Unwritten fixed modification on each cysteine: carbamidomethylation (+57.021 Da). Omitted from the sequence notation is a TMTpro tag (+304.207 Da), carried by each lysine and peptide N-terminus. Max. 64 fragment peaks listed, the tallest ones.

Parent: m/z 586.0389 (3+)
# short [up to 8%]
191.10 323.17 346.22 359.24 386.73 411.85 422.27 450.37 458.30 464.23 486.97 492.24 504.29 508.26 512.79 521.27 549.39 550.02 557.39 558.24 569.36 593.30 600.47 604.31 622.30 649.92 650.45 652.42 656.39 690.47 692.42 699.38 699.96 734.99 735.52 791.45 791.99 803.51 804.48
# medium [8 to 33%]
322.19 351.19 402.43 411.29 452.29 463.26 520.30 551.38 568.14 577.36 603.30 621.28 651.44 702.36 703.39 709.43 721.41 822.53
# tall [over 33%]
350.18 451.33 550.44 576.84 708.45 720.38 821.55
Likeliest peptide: LVLAAAEQVVVALR (strong, 90%)
Modifications: only the fixed ones
Mass error: +0.3 ppm
Matched intensity: 2%
Bonds covered: 4 of 13
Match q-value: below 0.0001
Protein match: BldA-regulated nucleotide binding protein (KY5_6094, A0A291QHN2)
Protein positions: 189-202
Order not fixed by the main ion series: L1-Q8, A12-R14
Peak assignments: y3 at 359.24, y4 at 458.30, y5 at 557.39, y5 iso1 at 558.24, y6 at 656.39

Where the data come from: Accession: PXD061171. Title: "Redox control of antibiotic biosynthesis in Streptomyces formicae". This one is from Streptomyces formicae. Proteins were proteolysed with trypsin. Mass spectrometer: Orbitrap Eclipse. Fragmentation method: CID. Fragment tolerance: 0.5 m/z.